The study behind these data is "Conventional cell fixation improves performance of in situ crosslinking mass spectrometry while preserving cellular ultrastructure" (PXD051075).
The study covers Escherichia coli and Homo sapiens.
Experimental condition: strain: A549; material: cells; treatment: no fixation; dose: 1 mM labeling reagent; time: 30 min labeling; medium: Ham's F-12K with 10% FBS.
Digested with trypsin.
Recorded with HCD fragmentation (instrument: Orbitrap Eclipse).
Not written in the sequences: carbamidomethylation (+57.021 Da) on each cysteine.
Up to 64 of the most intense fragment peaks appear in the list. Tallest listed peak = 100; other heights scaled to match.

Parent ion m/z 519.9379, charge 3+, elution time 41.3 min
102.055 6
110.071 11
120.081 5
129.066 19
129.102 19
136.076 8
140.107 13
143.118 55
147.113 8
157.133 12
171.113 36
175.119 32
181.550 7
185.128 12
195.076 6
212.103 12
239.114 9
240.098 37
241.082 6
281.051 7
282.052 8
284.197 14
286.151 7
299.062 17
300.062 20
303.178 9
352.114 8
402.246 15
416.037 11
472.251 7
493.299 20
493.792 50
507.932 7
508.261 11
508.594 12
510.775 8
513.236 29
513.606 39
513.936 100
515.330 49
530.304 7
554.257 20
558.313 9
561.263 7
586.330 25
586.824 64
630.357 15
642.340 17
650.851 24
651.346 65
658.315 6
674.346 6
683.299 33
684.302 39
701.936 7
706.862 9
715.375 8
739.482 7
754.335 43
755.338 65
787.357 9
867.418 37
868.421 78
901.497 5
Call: QQEGESRLN(+0.98)LVQR - 99%
Mods: deamidation on N9 | Calculated monoisotopic mass: 1556.7907 Da | Share of listed intensity explained: 39% | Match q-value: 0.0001 | Precursor neutral mass: 1556.792 Da | Residues whose order the peaks leave open: S6-L8
Fragment matches: immonium E (102.055); y1 (175.119); b2-H2O (239.114); b2-NH3 (240.098); y2-NH3 (286.151); y2 (303.178); y3 (402.246); SRLN(+0.98) internal (472.251); y8²⁺ (493.792); b9-H2O²⁺ (513.236); prec-H2O³⁺ (513.936); y4 (515.330); y9²⁺ (558.313); y10²⁺ (586.824); y5 (630.357); y11-H2O²⁺ (642.340); y11²⁺ (651.346); y12-NH3²⁺ (706.862); y12²⁺ (715.375)